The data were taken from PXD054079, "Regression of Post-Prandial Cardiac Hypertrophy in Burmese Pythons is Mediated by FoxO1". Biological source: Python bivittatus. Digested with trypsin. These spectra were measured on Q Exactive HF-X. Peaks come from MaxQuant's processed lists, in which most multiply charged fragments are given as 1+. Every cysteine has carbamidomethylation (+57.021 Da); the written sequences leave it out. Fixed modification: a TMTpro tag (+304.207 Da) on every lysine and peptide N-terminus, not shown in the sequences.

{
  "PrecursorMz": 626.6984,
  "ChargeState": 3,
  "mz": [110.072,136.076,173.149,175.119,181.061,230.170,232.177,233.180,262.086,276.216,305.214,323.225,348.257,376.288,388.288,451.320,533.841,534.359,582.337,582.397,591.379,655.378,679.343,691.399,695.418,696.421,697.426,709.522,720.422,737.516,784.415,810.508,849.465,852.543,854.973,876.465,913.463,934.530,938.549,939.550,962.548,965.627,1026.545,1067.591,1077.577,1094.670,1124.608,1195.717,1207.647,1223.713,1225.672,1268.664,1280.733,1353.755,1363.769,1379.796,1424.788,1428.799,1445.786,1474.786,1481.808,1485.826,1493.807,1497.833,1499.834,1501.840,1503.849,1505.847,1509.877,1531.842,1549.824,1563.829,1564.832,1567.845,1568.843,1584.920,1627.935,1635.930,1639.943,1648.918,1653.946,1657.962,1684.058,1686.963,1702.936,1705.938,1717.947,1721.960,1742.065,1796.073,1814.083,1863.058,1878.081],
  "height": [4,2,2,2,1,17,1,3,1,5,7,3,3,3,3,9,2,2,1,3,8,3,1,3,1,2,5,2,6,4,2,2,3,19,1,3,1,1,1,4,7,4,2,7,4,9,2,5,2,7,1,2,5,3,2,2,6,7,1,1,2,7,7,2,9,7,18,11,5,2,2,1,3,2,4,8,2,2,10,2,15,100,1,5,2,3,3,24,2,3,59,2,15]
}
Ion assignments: 451.320 is y1, 655.378 is y3, 784.415 is y4, 913.463 is y5, 1026.545 is y6, 737.516 is b1, 852.543 is b2, 965.627 is b3, 1094.670 is b4, 1223.713 is b5, 1280.733 is b6, 534.359 is y2-64, 591.379 is y3-64, 720.422 is y4-64, 849.465 is y5-64, 962.548 is y6-64, 1077.577 is y7-64, 1363.769 is b7-64, 709.522 is a1, 1195.717 is a5, 939.550 is parent^2, 1878.081 is parent, 305.214 is cleaved tag
Ranked matches: {"KDLEEGM(ox)K": "90%"}
Molecular formula: C63[13C]21H143N13[15N]6O25S
Calculated mass: 1877.0750 Da
Explained intensity: 23%
Backbone bonds with an ion: 7 of 7
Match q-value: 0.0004
Protein match: Nebulette isoform X1 (NEBL, A0A9F2NVJ8)
Position in protein: 412-419
Order not fixed by the main ion series: none